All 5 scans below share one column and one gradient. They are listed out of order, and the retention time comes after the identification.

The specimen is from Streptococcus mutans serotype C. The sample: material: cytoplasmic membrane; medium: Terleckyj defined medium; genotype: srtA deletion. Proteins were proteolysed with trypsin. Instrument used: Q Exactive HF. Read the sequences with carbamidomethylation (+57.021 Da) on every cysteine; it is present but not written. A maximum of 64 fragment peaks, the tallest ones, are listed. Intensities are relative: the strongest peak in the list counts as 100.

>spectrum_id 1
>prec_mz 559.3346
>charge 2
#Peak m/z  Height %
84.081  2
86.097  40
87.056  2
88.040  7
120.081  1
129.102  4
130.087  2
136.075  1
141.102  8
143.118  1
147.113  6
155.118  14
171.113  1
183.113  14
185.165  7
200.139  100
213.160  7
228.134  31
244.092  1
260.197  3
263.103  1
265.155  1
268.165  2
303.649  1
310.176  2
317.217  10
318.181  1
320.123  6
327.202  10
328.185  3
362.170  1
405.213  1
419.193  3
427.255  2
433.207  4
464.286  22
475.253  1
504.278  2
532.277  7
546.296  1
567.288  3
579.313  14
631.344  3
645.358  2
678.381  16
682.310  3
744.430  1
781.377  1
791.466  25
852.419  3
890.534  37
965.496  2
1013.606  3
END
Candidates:
#1 NIVLVDFGLK (almost certain)
Annotation: imm. K-NH3 at 84.081 | imm. L/I at 86.097 | a1 at 87.056 | imm. D at 88.040 | imm. F at 120.081 | y1-H2O at 129.102 | y1-NH3 at 130.087 | internal GL-CO at 143.118 | y1 at 147.113 | internal GL at 171.113 | internal IV-CO at 185.165 | a2 at 200.139 | internal IV at 213.160 | b2 at 228.134 | y2 at 260.197 | internal DF at 263.103 | b3-NH3 at 310.176 | y3 at 317.217 | internal FGL at 318.181 | internal DFG at 320.123 | b3 at 327.202 | internal LVD at 328.185 | internal VDF at 362.170 | internal VDFG at 419.193 | internal VLVD at 427.255 | internal DFGL at 433.207 | y4 at 464.286 | internal LVDF at 475.253 | y5 at 579.313 | y6 at 678.381 | y7 at 791.466 | y8 at 890.534
tR = 90.8 min

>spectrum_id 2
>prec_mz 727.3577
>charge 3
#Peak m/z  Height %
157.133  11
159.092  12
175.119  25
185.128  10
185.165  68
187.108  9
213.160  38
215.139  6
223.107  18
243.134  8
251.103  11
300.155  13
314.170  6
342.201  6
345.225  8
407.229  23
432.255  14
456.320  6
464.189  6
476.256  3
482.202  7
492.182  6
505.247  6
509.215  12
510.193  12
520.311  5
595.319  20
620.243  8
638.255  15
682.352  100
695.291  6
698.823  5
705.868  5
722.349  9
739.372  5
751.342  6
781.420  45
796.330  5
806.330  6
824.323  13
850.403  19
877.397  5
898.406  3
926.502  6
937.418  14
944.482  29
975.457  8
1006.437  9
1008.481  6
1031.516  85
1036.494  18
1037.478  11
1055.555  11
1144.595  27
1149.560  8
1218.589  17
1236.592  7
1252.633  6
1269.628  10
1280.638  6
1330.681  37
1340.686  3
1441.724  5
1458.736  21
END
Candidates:
#1 VLEADGHQWISYVSYSGIR (highly likely)
Annotation: imm. W at 159.092 | y1 at 175.119 | a2 at 185.165 | internal VS at 187.108 | b2 at 213.160 | internal LE-CO at 215.139 | internal SY-CO at 223.107 | internal LE at 243.134 | internal SY at 251.103 | internal LEA at 314.170 | b3 at 342.201 | y3 at 345.225 | y4 at 432.255 | y5 at 595.319 | y6 at 682.352 | b7 at 722.349 | y7 at 781.420 | b8 at 850.403 | y8 at 944.482 | y17-H2O^2 at 975.457 | y9 at 1031.516 | b9 at 1036.494 | y10 at 1144.595 | b10 at 1149.560 | b11-H2O at 1218.589 | b11 at 1236.592 | y11 at 1330.681 | y12-NH3 at 1441.724 | y12 at 1458.736
tR = 86.6 min

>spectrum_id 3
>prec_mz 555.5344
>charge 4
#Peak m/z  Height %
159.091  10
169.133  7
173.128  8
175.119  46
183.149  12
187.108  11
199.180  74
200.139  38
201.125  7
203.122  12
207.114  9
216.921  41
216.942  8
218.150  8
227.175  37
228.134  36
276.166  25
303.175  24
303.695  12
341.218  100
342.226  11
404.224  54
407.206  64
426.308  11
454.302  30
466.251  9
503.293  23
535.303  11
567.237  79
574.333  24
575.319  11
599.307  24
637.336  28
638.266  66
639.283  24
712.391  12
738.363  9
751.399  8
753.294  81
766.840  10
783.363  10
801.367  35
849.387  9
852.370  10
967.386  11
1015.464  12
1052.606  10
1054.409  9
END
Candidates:
#1 IINLLGGKENISDVDACMTR (almost certain)
Annotation: internal IS-CO at 173.128 | y1 at 175.119 | a2 at 199.180 | internal IN-CO at 200.139 | internal IS at 201.125 | b2 at 227.175 | internal IN at 228.134 | y2 at 276.166 | b3 at 341.218 | y3 at 407.206 | a4 at 426.308 | b4 at 454.302 | y4 at 567.237 | y5 at 638.266 | y6 at 753.294 | y7 at 852.370 | y8 at 967.386 | b10 at 1052.606
tR = 78.6 min

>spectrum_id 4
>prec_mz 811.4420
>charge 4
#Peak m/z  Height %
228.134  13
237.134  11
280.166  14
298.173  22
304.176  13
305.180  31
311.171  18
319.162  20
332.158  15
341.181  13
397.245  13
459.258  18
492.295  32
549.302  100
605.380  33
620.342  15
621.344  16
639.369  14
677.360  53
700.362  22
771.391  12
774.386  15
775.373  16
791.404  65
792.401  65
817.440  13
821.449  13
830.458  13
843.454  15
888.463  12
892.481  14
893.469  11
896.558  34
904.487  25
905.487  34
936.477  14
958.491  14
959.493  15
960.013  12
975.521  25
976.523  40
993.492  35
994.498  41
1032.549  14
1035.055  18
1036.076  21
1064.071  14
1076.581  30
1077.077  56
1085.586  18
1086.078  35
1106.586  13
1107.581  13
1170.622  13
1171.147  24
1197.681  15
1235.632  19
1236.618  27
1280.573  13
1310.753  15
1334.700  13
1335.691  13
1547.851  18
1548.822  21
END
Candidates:
#1 HALGLLTDDGLEVLVHVGLDTVALNGAPFSAK (almost certain)
Annotation: b3-H2O at 304.176 | y3 at 305.180 | internal PFS at 332.158 | b5 at 492.295 | y5 at 549.302 | b6 at 605.380 | y6 at 620.342 | y7 at 677.360 | y8-NH3 at 774.386 | y8 at 791.404 | y8 iso1 at 792.401 | b8 at 821.449 | y9 at 904.487 | b9 at 936.477 | y10-NH3 at 958.491 | y10-NH3 iso1 at 959.493 | y10 at 975.521 | b10 at 993.492 | b10 iso1 at 994.498 | b11 at 1106.586 | b11 iso1 at 1107.581 | b12 at 1235.632 | b13 at 1334.700 | b31^2 at 1548.822
tR = 145.5 min

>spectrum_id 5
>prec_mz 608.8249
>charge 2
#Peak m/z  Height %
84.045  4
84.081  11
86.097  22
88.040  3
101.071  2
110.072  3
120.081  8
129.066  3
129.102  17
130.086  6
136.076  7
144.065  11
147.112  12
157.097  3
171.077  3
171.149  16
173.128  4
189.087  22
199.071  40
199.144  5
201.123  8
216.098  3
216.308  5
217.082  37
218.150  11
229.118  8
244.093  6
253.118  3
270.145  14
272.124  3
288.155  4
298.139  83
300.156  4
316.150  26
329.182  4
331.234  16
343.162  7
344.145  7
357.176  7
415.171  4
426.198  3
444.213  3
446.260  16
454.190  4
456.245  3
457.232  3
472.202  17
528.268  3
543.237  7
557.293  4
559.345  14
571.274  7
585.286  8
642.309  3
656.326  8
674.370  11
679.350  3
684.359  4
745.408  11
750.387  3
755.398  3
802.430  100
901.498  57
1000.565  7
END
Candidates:
#1 DTVVGADIDLAK (almost certain)
Annotation: imm. K-NH3 at 84.081 | imm. L/I at 86.097 | a1 at 88.040 | internal GA-CO at 101.071 | internal GA at 129.066 | y1-H2O at 129.102 | y1-NH3 at 130.086 | y1 at 147.112 | internal VG at 157.097 | internal VV-CO at 171.149 | a2 at 189.087 | b2-H2O at 199.071 | internal VV at 199.144 | y2-NH3 at 201.123 | b2 at 217.082 | y2 at 218.150 | internal DI at 229.118 | internal GAD at 244.093 | a3 at 288.155 | b3-H2O at 298.139 | internal ADI at 300.156 | b3 at 316.150 | y3 at 331.234 | internal VGAD at 343.162 | internal DID at 344.145 | internal GADI at 357.176 | y4 at 446.260 | internal DIDL at 457.232 | y5 at 559.345 | y6 at 674.370 | y7 at 745.408 | y8 at 802.430 | y9 at 901.498 | y10 at 1000.565
tR = 62.1 min